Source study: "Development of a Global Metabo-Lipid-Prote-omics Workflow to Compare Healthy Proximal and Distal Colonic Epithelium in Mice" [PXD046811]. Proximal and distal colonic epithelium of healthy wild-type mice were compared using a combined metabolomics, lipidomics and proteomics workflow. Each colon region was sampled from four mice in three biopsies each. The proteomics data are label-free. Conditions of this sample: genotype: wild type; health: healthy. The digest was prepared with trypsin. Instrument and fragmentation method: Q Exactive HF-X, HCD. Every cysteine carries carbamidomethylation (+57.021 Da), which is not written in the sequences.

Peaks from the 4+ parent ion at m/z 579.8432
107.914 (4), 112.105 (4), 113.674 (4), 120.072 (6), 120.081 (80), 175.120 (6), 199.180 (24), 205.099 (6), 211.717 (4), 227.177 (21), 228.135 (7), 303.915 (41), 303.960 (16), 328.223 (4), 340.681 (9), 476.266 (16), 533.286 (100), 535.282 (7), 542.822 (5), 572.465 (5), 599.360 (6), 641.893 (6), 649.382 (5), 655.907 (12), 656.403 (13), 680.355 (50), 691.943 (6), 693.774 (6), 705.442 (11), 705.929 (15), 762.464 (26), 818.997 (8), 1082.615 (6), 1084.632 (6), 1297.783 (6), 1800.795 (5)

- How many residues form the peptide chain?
  Peptide length = 21 residues.

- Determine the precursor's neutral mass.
  2315.344 Da, found by subtracting 1.00728 from the m/z and multiplying the difference by 4.

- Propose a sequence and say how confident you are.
  - LITSDKKVQAILVNIFGGIMR [almost certain]

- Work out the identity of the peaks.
  533.286: y5; 120.081: imm. F; 680.355: y6; 762.464: b14(2+); 199.180: a2; 227.177: b2; 476.266: y4; 656.403: b12(2+)+i; 655.907: b12(2+); 705.442: b13(2+); 340.681: y6(2+); 818.997: b15(2+); 228.135: internal-VQ; 599.360: b11(2+); 1084.632: b10; 175.120: y1; 205.099: internal-FG; 542.822: b10(2+); 328.223: b3

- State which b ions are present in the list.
  b2, b3, b10, b11, b12, b13, b14 and b15.

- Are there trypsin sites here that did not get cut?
  2 in total, after K6 and K7.

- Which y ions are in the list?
  y1, y4, y5 and y6.

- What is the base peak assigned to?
  You are looking at y5 at m/z 533.286, which corresponds to the last 5 residues (GGIMR), charge 1+.